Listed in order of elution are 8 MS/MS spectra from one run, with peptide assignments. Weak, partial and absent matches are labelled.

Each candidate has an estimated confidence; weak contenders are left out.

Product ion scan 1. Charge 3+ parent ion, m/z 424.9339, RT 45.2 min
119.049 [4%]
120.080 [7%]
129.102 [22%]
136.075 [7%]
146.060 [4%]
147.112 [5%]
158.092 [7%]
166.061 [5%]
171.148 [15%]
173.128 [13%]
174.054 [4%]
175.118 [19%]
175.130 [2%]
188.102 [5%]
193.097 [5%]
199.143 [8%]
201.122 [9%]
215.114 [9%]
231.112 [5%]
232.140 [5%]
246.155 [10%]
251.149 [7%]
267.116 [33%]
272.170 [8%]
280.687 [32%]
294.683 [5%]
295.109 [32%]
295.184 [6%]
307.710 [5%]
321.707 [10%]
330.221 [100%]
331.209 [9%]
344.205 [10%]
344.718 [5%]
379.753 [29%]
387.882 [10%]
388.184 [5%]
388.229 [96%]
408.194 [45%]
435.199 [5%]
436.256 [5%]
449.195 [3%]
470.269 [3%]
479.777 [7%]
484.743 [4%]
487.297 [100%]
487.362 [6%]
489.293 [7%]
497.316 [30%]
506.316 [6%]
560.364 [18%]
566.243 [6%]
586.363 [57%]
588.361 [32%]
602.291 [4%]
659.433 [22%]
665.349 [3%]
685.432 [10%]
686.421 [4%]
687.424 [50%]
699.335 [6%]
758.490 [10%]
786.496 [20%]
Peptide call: RKFGVVVVGVGR
Match confidence: 0.99
PTMs: none
Bonds covered: 8 of 11
Interpreted peaks:
- Imm-F, 120.080
- y1-NH3, 158.092
- VV-CO internal, 171.148
- y1, 175.118
- VV internal, 199.143
- y2-NH3, 215.114
- y2, 232.140
- b5 2+, 294.683
- y3, 331.209
- y4, 388.229
- y5-NH3, 470.269
- y5, 487.297
- b4, 489.293
- a5, 560.364
- y6, 586.363
- b5, 588.361
- a6, 659.433
- y7, 685.432
- b6, 687.424
- b7, 786.496

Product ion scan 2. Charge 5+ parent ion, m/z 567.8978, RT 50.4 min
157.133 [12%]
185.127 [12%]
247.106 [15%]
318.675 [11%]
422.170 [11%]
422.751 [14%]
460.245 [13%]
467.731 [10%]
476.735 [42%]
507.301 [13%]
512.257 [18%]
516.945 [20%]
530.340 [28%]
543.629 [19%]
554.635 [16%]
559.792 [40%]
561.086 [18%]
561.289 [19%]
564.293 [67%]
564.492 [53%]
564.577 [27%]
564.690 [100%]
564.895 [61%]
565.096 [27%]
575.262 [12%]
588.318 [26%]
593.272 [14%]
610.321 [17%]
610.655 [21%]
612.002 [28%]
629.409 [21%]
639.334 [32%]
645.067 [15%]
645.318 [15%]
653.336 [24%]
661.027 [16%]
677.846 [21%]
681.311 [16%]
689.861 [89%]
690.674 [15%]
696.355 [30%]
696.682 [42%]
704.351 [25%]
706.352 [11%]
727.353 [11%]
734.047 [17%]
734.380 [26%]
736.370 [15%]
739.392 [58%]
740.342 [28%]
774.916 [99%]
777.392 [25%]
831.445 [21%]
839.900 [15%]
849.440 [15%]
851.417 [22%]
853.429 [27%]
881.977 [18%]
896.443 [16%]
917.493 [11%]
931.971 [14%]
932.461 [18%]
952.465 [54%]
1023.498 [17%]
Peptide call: KIQHELEEAEERADIAESQVNKLR
Match confidence: 0.50
Could also be: KLQHELEEAEERADIAESQVNKLR [0.50]
I/L variants: identical fragment masses.
Interpreted peaks under the best match:
- b5 2+, 318.675
- y7 2+, 422.751
- b4, 507.301
- y4, 530.340
- y14 3+, 543.629
- precursor-H2O 5+, 564.293
- precursor-NH3 5+, 564.492
- precursor-NH3 5+ iso1, 564.690
- precursor-NH3 5+ iso2, 564.895
- precursor-NH3 5+ iso3, 565.096
- y16 3+, 610.321
- y16 3+ iso1, 610.655
- y5, 629.409
- y17 3+, 653.336
- y18 3+, 696.355
- y19 3+, 734.047
- y19 3+ iso1, 734.380
- b19 3+, 736.370
- b14 2+, 839.900
- b15 2+, 896.443
- b16 2+, 931.971

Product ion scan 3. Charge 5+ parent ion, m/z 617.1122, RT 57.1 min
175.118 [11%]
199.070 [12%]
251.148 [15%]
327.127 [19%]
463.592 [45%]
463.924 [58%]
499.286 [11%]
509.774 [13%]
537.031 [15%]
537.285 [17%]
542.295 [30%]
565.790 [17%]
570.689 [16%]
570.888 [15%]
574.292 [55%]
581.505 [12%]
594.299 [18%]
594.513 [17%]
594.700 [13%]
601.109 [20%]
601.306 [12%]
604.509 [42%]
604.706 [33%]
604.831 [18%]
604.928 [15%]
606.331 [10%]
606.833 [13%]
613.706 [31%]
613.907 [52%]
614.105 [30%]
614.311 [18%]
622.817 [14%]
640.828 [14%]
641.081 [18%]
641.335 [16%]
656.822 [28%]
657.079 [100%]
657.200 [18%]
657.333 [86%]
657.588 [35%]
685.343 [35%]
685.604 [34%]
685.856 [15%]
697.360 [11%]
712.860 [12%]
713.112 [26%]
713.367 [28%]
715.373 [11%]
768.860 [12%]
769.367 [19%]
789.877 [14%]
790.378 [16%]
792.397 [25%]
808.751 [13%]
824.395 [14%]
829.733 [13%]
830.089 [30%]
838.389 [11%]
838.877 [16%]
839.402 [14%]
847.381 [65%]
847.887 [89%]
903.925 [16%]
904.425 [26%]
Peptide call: DTQLHLDDALRGQDDLKEQLAM(+15.99)VERR
Match confidence: 0.90
PTMs: oxidation on M22
Bonds covered: 7 of 25
Interpreted peaks:
- y1, 175.118
- b2-H2O, 199.070
- b3-H2O, 327.127
- y11 3+, 463.592
- y11 3+ iso1, 463.924
- LKEQ internal, 499.286
- y8 2+, 509.774
- y4-NH3, 542.295
- y9-NH3 2+, 565.790
- y9 2+, 574.292
- precursor-NH3 5+, 613.706
- precursor-NH3 5+ iso1, 613.907
- precursor-NH3 5+ iso2, 614.105
- precursor-NH3 5+ iso3, 614.311
- y18 3+, 715.373
- b14 2+, 789.877
- b14 2+ iso1, 790.378
- b15-H2O 2+, 838.389
- b15-NH3 2+, 838.877
- b15 2+, 847.381
- b15 2+ iso1, 847.887
- b16 2+, 903.925
- b16 2+ iso1, 904.425

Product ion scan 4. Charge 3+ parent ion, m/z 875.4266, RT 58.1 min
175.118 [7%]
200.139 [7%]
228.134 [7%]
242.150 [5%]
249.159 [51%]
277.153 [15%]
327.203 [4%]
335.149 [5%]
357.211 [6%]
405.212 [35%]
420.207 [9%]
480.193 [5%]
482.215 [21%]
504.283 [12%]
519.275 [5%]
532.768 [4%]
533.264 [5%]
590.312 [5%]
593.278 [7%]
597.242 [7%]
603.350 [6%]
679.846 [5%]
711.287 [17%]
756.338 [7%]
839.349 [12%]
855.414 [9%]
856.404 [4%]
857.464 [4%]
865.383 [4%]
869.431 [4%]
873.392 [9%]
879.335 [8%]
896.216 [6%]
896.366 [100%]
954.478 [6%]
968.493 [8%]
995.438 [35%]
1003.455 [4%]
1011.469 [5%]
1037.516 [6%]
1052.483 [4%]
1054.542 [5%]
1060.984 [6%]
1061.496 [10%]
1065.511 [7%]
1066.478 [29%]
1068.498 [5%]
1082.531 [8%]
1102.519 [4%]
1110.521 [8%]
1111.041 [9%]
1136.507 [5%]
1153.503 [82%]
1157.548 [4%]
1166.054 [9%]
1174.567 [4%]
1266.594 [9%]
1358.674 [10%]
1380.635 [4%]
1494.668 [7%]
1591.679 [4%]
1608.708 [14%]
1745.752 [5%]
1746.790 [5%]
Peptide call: YIQVVYLHNNNISAVGQNDFC(+57.02)R
Match confidence: 0.99
PTMs: carbamidomethylation on C21
Bonds covered: 19 of 21
Interpreted peaks:
- y1, 175.118
- QV-CO internal, 200.139
- QV internal, 228.134
- IQ internal, 242.150
- a2, 249.159
- b2, 277.153
- QVV internal, 327.203
- y2, 335.149
- b3, 405.212
- HNNN internal, 480.193
- y3, 482.215
- b4, 504.283
- y4, 597.242
- b5, 603.350
- b11 2+, 679.846
- y5, 711.287
- y6, 839.349
- precursor-H2O 3+, 869.431
- y15 2+, 873.392
- y7-NH3, 879.335
- y7, 896.366
- y8, 995.438
- y17 2+, 1011.469
- y18-NH3 2+, 1052.483
- y18 2+, 1060.984
- y9, 1066.478
- y19 2+, 1110.521
- y10, 1153.503
- y20-NH3 2+, 1166.054
- y20 2+, 1174.567
- y11, 1266.594
- b11, 1358.674
- y12, 1380.635
- y13, 1494.668
- y14-NH3, 1591.679
- y14, 1608.708
- y15, 1745.752

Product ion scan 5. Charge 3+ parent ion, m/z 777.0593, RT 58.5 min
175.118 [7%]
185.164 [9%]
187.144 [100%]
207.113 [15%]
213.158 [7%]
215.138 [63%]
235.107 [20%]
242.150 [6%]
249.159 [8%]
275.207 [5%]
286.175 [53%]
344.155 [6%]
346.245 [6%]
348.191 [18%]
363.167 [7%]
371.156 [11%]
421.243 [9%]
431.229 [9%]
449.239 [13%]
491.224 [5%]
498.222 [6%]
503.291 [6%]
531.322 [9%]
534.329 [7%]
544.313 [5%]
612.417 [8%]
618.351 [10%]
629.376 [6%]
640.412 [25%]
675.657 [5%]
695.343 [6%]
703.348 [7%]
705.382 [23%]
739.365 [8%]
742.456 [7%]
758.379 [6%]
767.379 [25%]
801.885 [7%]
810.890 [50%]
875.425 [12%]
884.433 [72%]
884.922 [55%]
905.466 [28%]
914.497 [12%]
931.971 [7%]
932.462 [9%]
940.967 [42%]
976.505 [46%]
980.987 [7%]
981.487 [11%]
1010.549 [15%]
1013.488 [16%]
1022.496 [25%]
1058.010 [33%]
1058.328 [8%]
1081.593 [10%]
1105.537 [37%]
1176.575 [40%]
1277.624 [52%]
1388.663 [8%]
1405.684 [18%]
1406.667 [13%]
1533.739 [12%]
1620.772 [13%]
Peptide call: TLAYLFSGAQTAEAEASSGGAAKK
Match confidence: 0.99
PTMs: none
Bonds covered: 17 of 23
Interpreted peaks:
- a2, 187.144
- AY-CO internal, 207.113
- b2, 215.138
- AY internal, 235.107
- y2, 275.207
- b3, 286.175
- SGAQ internal, 344.155
- y3, 346.245
- LAY internal, 348.191
- FSGA internal, 363.167
- a4, 421.243
- b4-H2O, 431.229
- b4, 449.239
- y6, 531.322
- b5-H2O, 544.313
- y7, 618.351
- y15 2+, 703.348
- y8, 705.382
- y17-H2O 2+, 758.379
- y17 2+, 767.379
- y18-H2O 2+, 801.885
- y18 2+, 810.890
- y19-H2O 2+, 875.425
- y19 2+, 884.433
- y10, 905.466
- y20-H2O 2+, 931.971
- y20-NH3 2+, 932.462
- y20 2+, 940.967
- y11, 976.505
- y21-H2O 2+, 1013.488
- y21 2+, 1022.496
- y22 2+, 1058.010
- y12, 1105.537
- y13, 1176.575
- y14, 1277.624
- y15-NH3, 1388.663
- y15, 1405.684
- b14-H2O, 1406.667
- y17, 1533.739
- y18, 1620.772

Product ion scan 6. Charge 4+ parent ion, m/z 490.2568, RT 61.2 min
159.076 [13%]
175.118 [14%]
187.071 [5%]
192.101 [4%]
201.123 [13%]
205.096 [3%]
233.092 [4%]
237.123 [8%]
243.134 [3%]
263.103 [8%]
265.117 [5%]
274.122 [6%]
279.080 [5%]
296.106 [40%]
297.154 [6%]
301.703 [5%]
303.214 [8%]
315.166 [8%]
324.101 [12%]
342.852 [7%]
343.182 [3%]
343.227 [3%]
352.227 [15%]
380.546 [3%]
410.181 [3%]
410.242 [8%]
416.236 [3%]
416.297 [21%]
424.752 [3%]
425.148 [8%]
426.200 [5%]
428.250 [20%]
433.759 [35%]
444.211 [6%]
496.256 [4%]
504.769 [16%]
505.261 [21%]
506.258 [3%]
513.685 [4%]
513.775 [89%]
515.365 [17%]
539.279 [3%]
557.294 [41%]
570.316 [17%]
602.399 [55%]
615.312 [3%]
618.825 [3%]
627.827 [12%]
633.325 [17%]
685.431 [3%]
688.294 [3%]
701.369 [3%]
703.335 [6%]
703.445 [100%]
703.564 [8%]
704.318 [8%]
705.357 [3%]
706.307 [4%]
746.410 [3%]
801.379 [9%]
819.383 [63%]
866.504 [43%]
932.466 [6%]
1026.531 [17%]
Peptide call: DAKIEFDIC(+57.02)YTSVLKR
Match confidence: 0.99
PTMs: carbamidomethylation on C9
Bonds covered: 14 of 15
Interpreted peaks:
- a2, 159.076
- y1, 175.118
- b2, 187.071
- YT-CO internal, 237.123
- IE internal, 243.134
- FD internal, 263.103
- YT internal, 265.117
- IC(+57.02) internal, 274.122
- C(+57.02)Y-CO internal, 296.106
- b3-H2O, 297.154
- y5 2+, 301.703
- y2, 303.214
- b3, 315.166
- C(+57.02)Y internal, 324.101
- y8 3+, 342.852
- y6-H2O 2+, 343.227
- y6 2+, 352.227
- y9 3+, 380.546
- b4-H2O, 410.242
- y3, 416.297
- y7-H2O 2+, 424.752
- C(+57.02)YT internal, 425.148
- b4, 428.250
- y7 2+, 433.759
- y8-H2O 2+, 504.769
- y8-NH3 2+, 505.261
- y8 2+, 513.775
- y4, 515.365
- b5-H2O, 539.279
- b5, 557.294
- y9 2+, 570.316
- y5, 602.399
- y10-H2O 2+, 618.825
- y10 2+, 627.827
- y6-H2O, 685.431
- y11 2+, 701.369
- y6, 703.445
- b7-H2O, 801.379
- b7, 819.383
- y7, 866.504
- b8, 932.466
- y8, 1026.531

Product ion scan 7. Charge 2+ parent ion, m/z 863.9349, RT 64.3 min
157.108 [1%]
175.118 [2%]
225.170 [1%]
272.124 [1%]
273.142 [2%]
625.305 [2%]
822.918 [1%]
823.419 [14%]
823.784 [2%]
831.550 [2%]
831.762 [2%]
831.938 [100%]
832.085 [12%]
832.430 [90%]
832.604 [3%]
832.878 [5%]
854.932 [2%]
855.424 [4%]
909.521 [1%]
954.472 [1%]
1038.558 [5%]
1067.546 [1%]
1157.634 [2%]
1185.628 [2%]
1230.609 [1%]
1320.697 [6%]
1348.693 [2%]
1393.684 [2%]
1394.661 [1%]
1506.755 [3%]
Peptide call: RIYYLSLEFYM(+15.99)GR
Match confidence: 0.90
PTMs: oxidation on M11
Bonds covered: 5 of 12
Interpreted peaks:
- y1-H2O, 157.108
- y1, 175.118
- y5-CH4SO, 625.305
- precursor-CH4SO 2+, 831.938
- precursor-H2O 2+, 854.932
- precursor-NH3 2+, 855.424
- b7, 909.521
- y8-CH4SO, 954.472
- b8, 1038.558
- y9-CH4SO, 1067.546
- a9, 1157.634
- b9, 1185.628
- y10-CH4SO, 1230.609
- a10, 1320.697
- b10, 1348.693
- y11-CH4SO, 1393.684
- y12-CH4SO, 1506.755

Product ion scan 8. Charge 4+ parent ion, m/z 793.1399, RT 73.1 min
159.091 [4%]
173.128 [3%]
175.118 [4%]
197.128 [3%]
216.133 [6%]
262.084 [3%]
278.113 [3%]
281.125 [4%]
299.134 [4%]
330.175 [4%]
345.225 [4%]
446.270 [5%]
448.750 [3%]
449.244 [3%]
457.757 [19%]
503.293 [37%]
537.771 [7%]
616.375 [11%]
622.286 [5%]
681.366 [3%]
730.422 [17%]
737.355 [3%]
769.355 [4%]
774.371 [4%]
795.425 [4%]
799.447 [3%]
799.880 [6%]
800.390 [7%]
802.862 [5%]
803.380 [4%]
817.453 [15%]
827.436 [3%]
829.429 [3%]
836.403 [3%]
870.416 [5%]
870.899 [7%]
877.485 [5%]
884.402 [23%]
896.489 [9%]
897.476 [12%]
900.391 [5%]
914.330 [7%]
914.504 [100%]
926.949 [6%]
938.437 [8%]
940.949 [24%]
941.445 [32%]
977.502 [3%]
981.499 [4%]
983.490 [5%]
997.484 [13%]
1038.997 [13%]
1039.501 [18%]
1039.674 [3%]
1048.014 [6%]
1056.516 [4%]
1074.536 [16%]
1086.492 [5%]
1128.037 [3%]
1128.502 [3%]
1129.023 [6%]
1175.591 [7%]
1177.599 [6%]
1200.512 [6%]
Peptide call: SKNYEFMWNPHLGYILTC(+57.02)PSNLGTGLR as its M+1 isotope
Match confidence: 0.90
PTMs: carbamidomethylation on C18
Bonds covered: 21 of 26
Interpreted peaks:
- Imm-W, 159.091
- y1, 175.118
- b2, 216.133
- TC(+57.02) internal, 262.084
- NY internal, 278.113
- PSN-H2O internal, 281.125
- PSN internal, 299.134
- b3, 330.175
- y3, 345.225
- y4, 446.270
- y9-H2O 2+, 448.750
- y9-NH3 2+, 449.244
- y9 2+, 457.757
- y5, 503.293
- y10 2+, 537.771
- y6, 616.375
- b5, 622.286
- y7, 730.422
- b6, 769.355
- b12 2+, 774.371
- y8-H2O, 799.447
- b13 2+, 802.862
- y8, 817.453
- b14 2+, 884.402
- y9-H2O, 896.489
- y9-NH3, 897.476
- b7, 900.391
- y9, 914.504
- b15 2+, 940.949
- b15 2+ iso1, 941.445
- b16 2+, 997.484
- b17-H2O 2+, 1038.997
- b17-NH3 2+, 1039.501
- b17 2+, 1048.014
- y10-H2O, 1056.516
- y10, 1074.536
- b8, 1086.492
- b18 2+, 1128.037
- y11, 1175.591
- b9, 1200.512

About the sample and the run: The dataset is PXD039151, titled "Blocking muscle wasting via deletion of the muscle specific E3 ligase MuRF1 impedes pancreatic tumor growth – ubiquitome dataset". The sample was obtained from Mus musculus. The study asks whether the muscle-specific E3 ubiquitin ligase MuRF1 is required for muscle wasting caused by pancreatic cancer. Wild-type and MuRF1 knockout mice received orthotopic KPC pancreatic tumor cells or saline (sham), and tibialis anterior muscles were collected over tumor progression. This dataset covers the ubiquitinome, measured on pooled muscle samples per group. Tibialis anterior muscles pooled per group (3-6 mice), proteins extracted and trypsin digested, diGly (K-ε-GG) peptides enriched with the PTMScan Ubiquitin Remnant Motif kit, LC-MS/MS on Orbitrap Fusion Lumos. Recorded for this sample: material: tibialis anterior muscle (pooled); extract: diGly (K-ε-GG) ubiquitin remnant peptide enrichment. Protein cleavage by trypsin. For these measurements the instrument was Orbitrap Fusion Lumos and fragmentation was done by HCD.